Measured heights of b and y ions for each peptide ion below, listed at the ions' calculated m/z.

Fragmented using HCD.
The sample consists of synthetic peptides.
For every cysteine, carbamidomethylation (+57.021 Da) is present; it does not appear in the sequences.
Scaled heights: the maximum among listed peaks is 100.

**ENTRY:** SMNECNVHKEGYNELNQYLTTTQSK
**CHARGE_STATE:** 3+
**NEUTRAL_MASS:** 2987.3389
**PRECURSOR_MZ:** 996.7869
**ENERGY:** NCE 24
n;Mass;I;label
1;147.113;5;y1
2;219.080;11;b2
3;234.145;21;y2
4;362.203;11;y3
5;462.165;12;b4
6;463.251;33;y4
7;564.299;35;y5
8;665.346;78;y6
9;725.298;16;b12++
10;778.430;72;y7
11;782.319;11;b13++
12;835.307;17;b7
13;846.841;69;b14++
14;903.383;76;b15++
15;941.494;87;y8
16;960.404;56;b16++
17;972.366;22;b8
18;1008.997;42;y17++
19;1024.433;66;b17++
20;1069.552;46;y9
21;1077.527;45;y18++
22;1100.461;21;b9
23;1105.965;37;b18++
24;1162.507;46;b19++
25;1183.595;100;y10
26;1213.031;14;b20++
27;1296.679;29;y11
28;1328.619;11;y22++
29;1385.641;12;y23++
30;1425.722;15;y12

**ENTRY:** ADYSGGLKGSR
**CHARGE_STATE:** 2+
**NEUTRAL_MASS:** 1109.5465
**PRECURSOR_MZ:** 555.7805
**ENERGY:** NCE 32
n;Mass;I;label
1;175.119;5;y1
2;187.071;13;b2
3;262.151;2;y2
4;280.679;1;y5++
5;309.190;3;y6++
6;319.172;21;y3
7;337.701;18;y7++
8;350.135;10;b3
9;381.217;47;y8++
10;437.167;3;b4
11;447.267;17;y4
12;462.749;100;y9++
13;494.188;1;b5
14;520.262;31;y10++
15;551.210;2;b6
16;560.352;7;y5
17;617.373;17;y6
18;664.294;2;b7
19;674.394;58;y7
20;761.426;68;y8
21;792.389;1;b8
22;849.410;1;b9
23;924.490;18;y9
24;936.442;1;b10
25;1039.517;3;y10

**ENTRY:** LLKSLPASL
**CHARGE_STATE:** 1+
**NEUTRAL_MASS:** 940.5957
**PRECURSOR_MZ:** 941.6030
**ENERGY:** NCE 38
n;Mass;I;label
1;132.102;4;y1
2;219.134;22;y2
3;227.175;26;b2
4;290.171;8;y3
5;355.270;20;b3
6;387.224;65;y4
7;442.302;100;b4
8;500.308;11;y5
9;555.386;26;b5
10;715.435;3;y7

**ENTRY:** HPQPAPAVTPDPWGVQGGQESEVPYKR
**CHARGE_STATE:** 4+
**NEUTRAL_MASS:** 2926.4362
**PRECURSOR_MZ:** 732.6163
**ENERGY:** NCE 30
n;Mass;I;label
1;175.119;11;y1
2;230.619;1;b4++
3;235.119;10;b2
4;266.137;7;b5++
5;282.169;7;y4++
6;303.214;3;y2
7;314.664;10;b6++
8;331.703;7;y5++
9;350.182;10;b7++
10;363.178;10;b3
11;396.224;1;y6++
12;399.716;6;b8++
13;439.740;4;y7++
14;450.240;22;b9++
15;504.261;2;y8++
16;531.267;20;b5
17;563.330;64;y4
18;568.291;8;y9++
19;573.953;1;y15+++
20;596.801;1;y10++
21;604.807;1;b12++
22;606.304;46;y16+++
23;625.312;12;y11++
24;644.646;3;y17+++
25;662.398;14;y5
26;676.997;16;y18+++
27;689.341;11;y12++
28;699.357;69;b7
29;710.680;8;y19+++
30;726.357;1;b14++
31;738.876;7;y13++
32;767.382;31;y21+++
33;767.386;31;y14++
34;791.441;7;y6
35;798.426;58;b8
36;860.426;16;y15++
37;868.431;1;b17++
38;878.473;18;y7
39;899.473;45;b9
40;908.952;100;y16++
41;966.466;9;y17++
42;1007.516;12;y8
43;1014.992;53;y18++
44;1065.516;5;y19++
45;1111.553;8;b11
46;1135.574;2;y9
47;1192.596;4;y10
48;1208.606;1;b12
49;1249.617;13;y11
50;1377.676;9;y12
51;1476.744;1;y13
52;1533.766;5;y14

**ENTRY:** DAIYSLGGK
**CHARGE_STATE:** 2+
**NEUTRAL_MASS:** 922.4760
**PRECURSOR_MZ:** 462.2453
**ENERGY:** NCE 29
n;Mass;I;label
1;147.113;3;y1
2;187.071;29;b2
3;204.134;6;y2
4;261.156;21;y3
5;300.155;10;b3
6;312.671;1;y6++
7;369.213;5;y7++
8;374.240;13;y4
9;404.732;1;y8++
10;461.272;38;y5
11;463.219;1;b4
12;550.251;1;b5
13;624.335;100;y6
14;663.335;1;b6
15;737.419;28;y7
16;808.456;1;y8

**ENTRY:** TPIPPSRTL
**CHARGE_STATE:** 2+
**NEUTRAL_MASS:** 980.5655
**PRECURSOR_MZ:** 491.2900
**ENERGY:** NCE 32
n;Mass;I;label
1;132.102;1;y1
2;199.108;19;b2
3;287.171;2;y5++
4;312.192;9;b3
5;335.698;39;y6++
6;392.240;1;y7++
7;409.245;1;b4
8;425.743;1;b8++
9;476.283;1;y4
10;573.336;24;y5
11;670.388;100;y6
12;783.472;12;y7
13;880.525;1;y8

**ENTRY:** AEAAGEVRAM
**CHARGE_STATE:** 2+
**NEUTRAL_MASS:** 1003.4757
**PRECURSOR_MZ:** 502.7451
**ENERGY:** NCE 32
n;Mass;I;label
1;150.058;18;y1
2;201.087;79;b2
3;272.124;37;b3
4;377.197;8;y3
5;476.265;38;y4
6;605.308;16;y5
7;662.329;85;y6
8;733.366;63;y7
9;804.403;100;y8
10;933.446;3;y9

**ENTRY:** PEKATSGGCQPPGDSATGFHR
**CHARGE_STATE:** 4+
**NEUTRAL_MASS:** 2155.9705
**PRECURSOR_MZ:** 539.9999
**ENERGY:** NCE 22
n;Mass;I;label
1;175.119;1;y1
2;227.103;1;b2
3;258.638;2;y4++
4;309.161;7;y5++
5;312.178;1;y2
6;344.680;2;y6++
7;348.833;1;y10+++
8;381.184;19;y11+++
9;388.196;4;y7++
10;423.871;1;y12+++
11;444.698;7;b9++
12;445.709;2;y8++
13;459.246;1;y3
14;474.220;1;y9++
15;477.214;4;y13+++
16;496.221;1;y14+++
17;508.727;44;b10++
18;515.228;2;y15+++
19;516.268;8;y4
20;522.747;19;y10++
21;544.239;2;y16+++
22;557.253;5;b11++
23;571.273;100;y11++
24;614.314;1;b6
25;617.315;9;y5
26;634.290;1;b13++
27;635.302;6;y12++
28;644.299;2;y19+++
29;671.336;1;b7
30;688.353;2;y6
31;691.804;5;b14++
32;715.318;2;y13++
33;728.357;1;b8
34;735.320;4;b15++
35;743.828;1;y14++
36;770.838;3;b16++
37;772.339;1;y15++
38;775.385;2;y7
39;888.388;3;b9
40;1016.447;6;b10
41;1044.486;1;y10

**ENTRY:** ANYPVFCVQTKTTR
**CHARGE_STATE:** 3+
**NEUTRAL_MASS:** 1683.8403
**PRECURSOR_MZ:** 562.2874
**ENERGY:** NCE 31
n;Mass;I;label
1;175.119;6;y1
2;186.087;58;b2
3;276.167;2;y2
4;349.151;9;b3
5;367.711;1;y6++
6;377.214;6;y3
7;417.246;2;y7++
8;497.261;12;y8++
9;505.309;3;y4
10;570.795;54;y9++
11;606.357;9;y5
12;620.329;29;y10++
13;668.856;100;y11++
14;734.416;12;y6
15;750.387;18;y12++
16;807.409;1;y13++
17;833.484;9;y7
18;993.515;11;y8
19;1140.583;16;y9
20;1239.651;2;y10
21;1336.704;1;y11

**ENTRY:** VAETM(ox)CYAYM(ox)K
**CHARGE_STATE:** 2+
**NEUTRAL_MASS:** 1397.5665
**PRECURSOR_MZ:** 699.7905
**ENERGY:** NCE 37
n;Mass;I;label
1;147.113;25;y1
2;171.113;100;b2
3;294.148;60;y2
4;300.155;13;b3
5;401.203;4;b4
6;426.175;2;y6++
7;457.212;49;y3
8;499.693;4;y7++
9;528.249;43;y4
10;548.238;1;b5
11;550.216;4;y8++
12;650.256;1;y10++
13;691.312;22;y5
14;708.269;5;b6
15;851.343;27;y6
16;942.370;2;b8
17;998.378;6;y7
18;1099.426;5;y8
19;1228.468;2;y9
20;1299.505;1;y10

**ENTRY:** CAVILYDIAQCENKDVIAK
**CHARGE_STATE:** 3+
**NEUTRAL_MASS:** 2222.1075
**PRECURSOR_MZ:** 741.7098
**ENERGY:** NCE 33
n;Mass;I;label
1;147.113;65;y1
2;218.150;27;y2
3;232.075;79;b2
4;331.143;100;b3
5;331.234;17;y3
6;444.228;14;b4
7;602.803;11;y10++
8;638.322;16;y11++
9;752.377;20;y13++
10;833.909;25;y14++
11;835.402;15;b7
12;890.451;24;y15++
13;916.510;12;y8
14;946.993;15;y16++
15;1076.541;31;y9
16;1204.599;15;y10
17;1275.636;22;y11
18;1666.811;12;y14

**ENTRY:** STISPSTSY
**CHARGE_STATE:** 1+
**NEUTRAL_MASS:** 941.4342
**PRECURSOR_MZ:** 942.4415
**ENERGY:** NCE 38
n;Mass;I;label
1;182.081;37;y1
2;189.087;100;b2
3;269.113;72;y2
4;302.171;23;b3
5;370.161;18;y3
6;389.203;15;b4
7;457.193;7;y4
8;554.246;44;y5
9;641.278;6;y6

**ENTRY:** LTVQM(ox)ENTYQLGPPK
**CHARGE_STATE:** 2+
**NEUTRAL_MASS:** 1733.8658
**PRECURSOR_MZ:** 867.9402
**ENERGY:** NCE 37
n;Mass;I;label
1;147.113;5;y1
2;215.139;23;b2
3;244.166;36;y2
4;341.218;100;y3
5;398.240;85;y4
6;442.266;4;b4
7;511.324;33;y5
8;639.382;14;y6
9;802.446;17;y7
10;832.387;1;b7
11;903.493;12;y8
12;1017.536;13;y9
13;1146.579;17;y10
14;1293.614;7;y11

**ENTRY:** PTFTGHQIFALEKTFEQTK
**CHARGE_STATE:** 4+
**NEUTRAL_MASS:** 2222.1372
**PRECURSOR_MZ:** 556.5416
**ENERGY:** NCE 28
n;Mass;I;label
1;147.113;12;y1
2;199.108;30;b2
3;248.160;8;y2
4;321.156;19;b6++
5;326.669;2;y5++
6;376.219;7;y3
7;377.193;9;y6++
8;385.185;52;b7++
9;441.240;11;y7++
10;441.727;21;b8++
11;447.224;3;b4
12;504.245;6;b5
13;505.262;15;y4
14;505.761;3;y8++
15;515.261;10;b9++
16;524.612;6;b14+++
17;528.287;4;y13+++
18;550.780;26;b10++
19;562.303;13;y9++
20;573.635;2;b15+++
21;573.974;9;y14+++
22;592.981;16;y15+++
23;597.822;18;y10++
24;607.322;9;b11++
25;626.663;22;y16+++
26;641.304;19;b6
27;652.330;29;y5
28;659.335;4;b17+++
29;671.356;57;y11++
30;671.843;56;b12++
31;675.686;100;y17+++
32;709.369;89;y18+++
33;727.898;34;y12++
34;753.378;50;y6
35;769.363;5;b7
36;791.927;28;y13++
37;860.457;5;y14++
38;881.473;15;y7
39;882.447;11;b8
40;888.968;13;y15++
41;939.491;11;y16++
42;1010.515;8;y8
43;1100.552;7;b10
44;1123.599;3;y9
45;1194.636;3;y10
46;1213.636;3;b11
47;1341.705;3;y11
48;1342.679;4;b12